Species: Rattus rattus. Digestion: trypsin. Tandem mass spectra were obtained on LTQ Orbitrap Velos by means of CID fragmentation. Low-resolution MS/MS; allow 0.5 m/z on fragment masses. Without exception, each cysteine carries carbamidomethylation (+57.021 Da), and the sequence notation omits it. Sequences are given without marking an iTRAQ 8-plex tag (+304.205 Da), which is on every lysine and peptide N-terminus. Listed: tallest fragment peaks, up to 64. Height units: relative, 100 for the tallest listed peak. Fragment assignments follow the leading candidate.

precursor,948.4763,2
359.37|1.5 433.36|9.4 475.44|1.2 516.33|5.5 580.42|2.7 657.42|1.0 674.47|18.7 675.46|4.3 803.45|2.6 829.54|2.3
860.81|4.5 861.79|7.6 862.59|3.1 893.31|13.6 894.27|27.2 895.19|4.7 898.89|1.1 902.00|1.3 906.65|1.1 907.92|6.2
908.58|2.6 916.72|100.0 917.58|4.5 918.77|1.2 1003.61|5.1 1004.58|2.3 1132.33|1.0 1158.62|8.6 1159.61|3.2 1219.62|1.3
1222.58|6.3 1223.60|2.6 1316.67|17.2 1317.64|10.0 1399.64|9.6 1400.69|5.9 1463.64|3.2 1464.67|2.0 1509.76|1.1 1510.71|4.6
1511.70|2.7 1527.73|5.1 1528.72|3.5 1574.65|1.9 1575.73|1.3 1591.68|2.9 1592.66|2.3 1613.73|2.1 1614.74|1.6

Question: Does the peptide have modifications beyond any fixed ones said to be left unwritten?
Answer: Yes - oxidation on M2.

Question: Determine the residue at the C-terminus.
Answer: That is arginine (R).

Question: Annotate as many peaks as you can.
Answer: 674.47 -> y6; 803.45 -> y7 +E; 916.72 -> y8 +L; 1003.61 -> y9 +S; 1316.67 -> y12 +PSE; 1463.64 -> y13 +M(ox); 433.36 -> b1 +Q; 580.42 -> b2 +M(ox); 893.31 -> b5 +PSE; 1222.58 -> b8 +SLE; 675.46 -> y6+i; 917.58 -> y8+i; 1004.58 -> y9+i; 1223.60 -> b8+i; 1317.64 -> y12+i; 1464.67 -> y13+i

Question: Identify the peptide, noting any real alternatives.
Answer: QM(ox)PSESLEPAFSPR (99%)